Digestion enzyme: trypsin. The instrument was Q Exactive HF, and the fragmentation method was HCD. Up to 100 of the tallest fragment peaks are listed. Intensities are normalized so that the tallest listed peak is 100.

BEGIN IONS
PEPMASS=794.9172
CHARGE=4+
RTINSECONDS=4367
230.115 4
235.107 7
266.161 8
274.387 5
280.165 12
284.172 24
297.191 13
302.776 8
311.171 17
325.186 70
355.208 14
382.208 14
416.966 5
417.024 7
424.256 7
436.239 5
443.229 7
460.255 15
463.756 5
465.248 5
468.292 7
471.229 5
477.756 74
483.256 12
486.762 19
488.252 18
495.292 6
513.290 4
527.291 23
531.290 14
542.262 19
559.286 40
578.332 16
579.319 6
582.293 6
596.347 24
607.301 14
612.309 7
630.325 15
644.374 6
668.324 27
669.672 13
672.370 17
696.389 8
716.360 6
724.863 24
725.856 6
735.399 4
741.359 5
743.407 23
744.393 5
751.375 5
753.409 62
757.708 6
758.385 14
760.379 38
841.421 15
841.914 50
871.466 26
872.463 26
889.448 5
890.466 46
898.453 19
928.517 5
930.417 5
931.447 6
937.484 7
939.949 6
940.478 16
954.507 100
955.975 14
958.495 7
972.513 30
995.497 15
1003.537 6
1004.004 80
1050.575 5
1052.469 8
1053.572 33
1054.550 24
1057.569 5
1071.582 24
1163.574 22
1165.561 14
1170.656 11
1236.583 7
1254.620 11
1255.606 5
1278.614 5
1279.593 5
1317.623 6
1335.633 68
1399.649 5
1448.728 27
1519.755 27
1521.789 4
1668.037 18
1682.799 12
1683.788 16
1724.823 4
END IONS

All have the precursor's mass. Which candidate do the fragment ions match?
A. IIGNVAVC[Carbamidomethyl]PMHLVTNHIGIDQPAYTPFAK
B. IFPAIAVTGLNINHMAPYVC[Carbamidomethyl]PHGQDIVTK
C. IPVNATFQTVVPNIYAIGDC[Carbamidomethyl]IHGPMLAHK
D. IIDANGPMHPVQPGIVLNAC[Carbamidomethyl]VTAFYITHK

IPVNATFQTVVPNIYAIGDC[Carbamidomethyl]IHGPMLAHK, listed as C. Count the b and y ions that match: 2 for A, 1 for B, 29 for C and 3 for D.

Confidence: confident, 99%
Fragment matches: internal QT 230.12, internal YA 235.11, y2-H2O 266.16, y2 284.17, internal PVN 311.17, internal PNI 325.19, y3 355.21, internal PVNA 382.21, b4 424.26, y4 468.29, internal PVNAT 483.26, internal PNIY 488.25, b5 495.29, internal PNIYA 559.29, b6-H2O 578.33, b6-NH3 579.32, y10++ 582.29, b6 596.35, internal PVNATF 630.33, y12++ 668.32, y18+++ 669.67, internal PNIYAI 672.37, y6 696.39, y13-NH3++ 716.36, y13++ 724.86, b7 743.41, y14-H2O++ 751.38, y7 753.41, y14++ 760.38, y15++ 841.91, b8 871.47, b8 isotope 872.46, y16-H2O++ 889.45, y8 890.47, y16++ 898.45, b9-H2O 954.51, b9 972.51, y18-NH3++ 995.50, y9 1003.54, y18++ 1004.00, b10-H2O 1053.57, b10-NH3 1054.55, b10 1071.58, y10 1163.57, b11 1170.66, y11 1278.61, y12-H2O 1317.62, y12 1335.63, y13 1448.73, y14 1519.76, y15 1682.80, y15 isotope 1683.79